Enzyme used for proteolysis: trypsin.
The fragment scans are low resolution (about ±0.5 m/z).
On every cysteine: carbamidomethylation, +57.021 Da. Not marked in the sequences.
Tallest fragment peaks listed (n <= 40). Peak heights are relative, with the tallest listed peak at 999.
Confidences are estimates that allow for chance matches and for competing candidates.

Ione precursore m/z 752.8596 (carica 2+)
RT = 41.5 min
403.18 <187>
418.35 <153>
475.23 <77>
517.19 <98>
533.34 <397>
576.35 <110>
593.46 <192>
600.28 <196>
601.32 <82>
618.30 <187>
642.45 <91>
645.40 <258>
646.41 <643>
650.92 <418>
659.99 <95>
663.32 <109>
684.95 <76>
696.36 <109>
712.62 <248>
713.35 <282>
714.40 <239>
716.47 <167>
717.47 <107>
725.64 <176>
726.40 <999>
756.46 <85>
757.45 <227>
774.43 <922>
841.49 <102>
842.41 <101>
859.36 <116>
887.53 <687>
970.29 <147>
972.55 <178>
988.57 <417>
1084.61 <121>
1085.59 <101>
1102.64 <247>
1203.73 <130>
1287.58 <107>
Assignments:
* 418.35 = y4
* 533.34 = y5
* 646.41 = y6
* 774.43 = y7
* 887.53 = y8
* 988.57 = y9
* 1102.64 = y10
* 1203.73 = y11
* 659.99 = y12++
* 403.18 = b4
* 517.19 = b5
* 618.30 = b6
* 859.36 = b8
* 972.55 = b9
* 1287.58 = b12
* 756.46 = y7-H2O
* 757.45 = y7-NH3
* 1084.61 = y10-H2O
* 650.92 = y12-H2O++
* 600.28 = b6-H2O
* 713.35 = b7-H2O
* 841.49 = b8-H2O
Proposed peptides:
1. DADTNTLQLDAEAK (0.99)
Elemental formula: C61H101N17O27
Theoretical neutral mass: 1503.7053 Da
Mass error: -0.4 ppm
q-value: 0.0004
Order not fixed by the main ion series: D1-A2, A11-E12, A13-K14